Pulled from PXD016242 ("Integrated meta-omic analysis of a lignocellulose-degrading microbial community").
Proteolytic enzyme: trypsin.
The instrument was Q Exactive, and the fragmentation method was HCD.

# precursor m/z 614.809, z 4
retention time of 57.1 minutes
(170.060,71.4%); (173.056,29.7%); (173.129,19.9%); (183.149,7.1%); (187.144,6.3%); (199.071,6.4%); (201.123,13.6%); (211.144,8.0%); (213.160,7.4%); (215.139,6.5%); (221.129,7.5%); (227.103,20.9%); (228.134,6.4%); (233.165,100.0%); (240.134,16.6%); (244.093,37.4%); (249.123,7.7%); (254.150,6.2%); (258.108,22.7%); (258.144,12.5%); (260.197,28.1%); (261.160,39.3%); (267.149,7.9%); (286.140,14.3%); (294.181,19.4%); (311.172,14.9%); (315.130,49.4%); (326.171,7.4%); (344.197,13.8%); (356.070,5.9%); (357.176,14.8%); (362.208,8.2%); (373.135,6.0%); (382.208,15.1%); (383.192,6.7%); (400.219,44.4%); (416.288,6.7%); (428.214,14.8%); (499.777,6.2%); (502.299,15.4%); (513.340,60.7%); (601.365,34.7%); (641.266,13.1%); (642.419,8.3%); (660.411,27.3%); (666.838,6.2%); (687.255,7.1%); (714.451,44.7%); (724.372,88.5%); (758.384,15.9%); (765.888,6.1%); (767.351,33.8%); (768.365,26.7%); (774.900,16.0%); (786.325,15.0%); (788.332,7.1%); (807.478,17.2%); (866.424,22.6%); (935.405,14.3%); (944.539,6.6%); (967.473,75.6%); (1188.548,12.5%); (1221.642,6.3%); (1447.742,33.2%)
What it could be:
  AADGIWFFTPEYNHFFPGVLK (confidence 0.99)
Matched intensity: 39%
Bonds covered: 12 of 20
Source protein: NADPH-dependent FMN reductase (Cthe_1473, A3DFH3)
Position in protein: 68-88
Measured neutral mass: 2455.207 Da
Peak annotations: 244.093 (internal ADG); 254.150 (internal PGV); 258.108 (b3); 260.197 (y2); 286.140 (internal DGI); 315.130 (b4); 357.176 (internal ADGI); 400.219 (a5); 416.288 (y4); 428.214 (b5); 513.340 (y5); 641.266 (internal PEYNH); 660.411 (y6); 666.838 (y11-H2O²⁺); 724.372 (y12²⁺); 765.888 (y13-H2O²⁺); 774.900 (y13²⁺); 788.332 (internal PEYNHF); 807.478 (y7); 944.539 (y8); 1221.642 (y10); 1447.742 (y12)